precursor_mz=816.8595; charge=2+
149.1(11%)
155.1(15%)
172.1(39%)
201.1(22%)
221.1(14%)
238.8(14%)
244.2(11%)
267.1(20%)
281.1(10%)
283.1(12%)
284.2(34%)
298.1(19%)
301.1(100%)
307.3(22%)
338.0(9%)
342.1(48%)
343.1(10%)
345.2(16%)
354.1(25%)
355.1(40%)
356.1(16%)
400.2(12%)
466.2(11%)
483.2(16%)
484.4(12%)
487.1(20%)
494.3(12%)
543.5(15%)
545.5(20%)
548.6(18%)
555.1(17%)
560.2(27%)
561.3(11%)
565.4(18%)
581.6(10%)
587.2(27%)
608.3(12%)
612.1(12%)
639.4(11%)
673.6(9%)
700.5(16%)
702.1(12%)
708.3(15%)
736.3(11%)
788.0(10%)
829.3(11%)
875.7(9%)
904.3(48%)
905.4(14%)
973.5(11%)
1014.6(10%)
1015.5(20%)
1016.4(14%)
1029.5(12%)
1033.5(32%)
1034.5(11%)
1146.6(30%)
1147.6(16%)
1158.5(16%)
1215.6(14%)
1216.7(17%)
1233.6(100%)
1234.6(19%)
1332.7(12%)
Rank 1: GNEVSIENTEFAHEG
Posterior probability: 0.99
Elemental formula: C68H101N19O28
Calculated mass: 1631.7063 Da
Precursor error: -1.2 ppm
Explained intensity: 47%
Backbone bonds with an ion: 8 of 14
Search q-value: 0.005
Source protein: Phage tail region protein (Ccel_1502, B8I228)
Residues: 128-142
Organism: Ruminiclostridium cellulolyticum
Cleavage: one end was not made by the enzyme
Matched peaks:
ion	m/z
y3	342.1
y5	560.2
y8	904.3
y9	1033.5
y10	1146.6
y11	1233.6
y12	1332.7
b2	172.1
b3	301.1
b4	400.2
b5	487.1
b2-NH3	155.1
b3-H2O	283.1
b3-NH3	284.2
y5 M+1	561.3
y8 M+1	905.4
y9 M+1	1034.5
y10 M+1	1147.6
y11 M+1	1234.6

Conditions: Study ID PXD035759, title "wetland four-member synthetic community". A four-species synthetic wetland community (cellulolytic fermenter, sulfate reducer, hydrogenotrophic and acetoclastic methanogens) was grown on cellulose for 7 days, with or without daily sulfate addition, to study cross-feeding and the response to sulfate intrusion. The sample: organism: Ruminiclostridium cellulolyticum + Desulfovibrio vulgaris + Methanospirillum hungatei + Methanosaeta concilii; strain: H10 + Hildenborough + JF-1 + GP6; material: cells (quad-culture cell pellet); medium: modified VM medium with 10 g/L cellulose. Proteolysis: trypsin. Tandem mass spectra were obtained on LTQ Orbitrap Elite by means of HCD fragmentation. Fragments were measured at unit resolution, so match them within 0.5 m/z.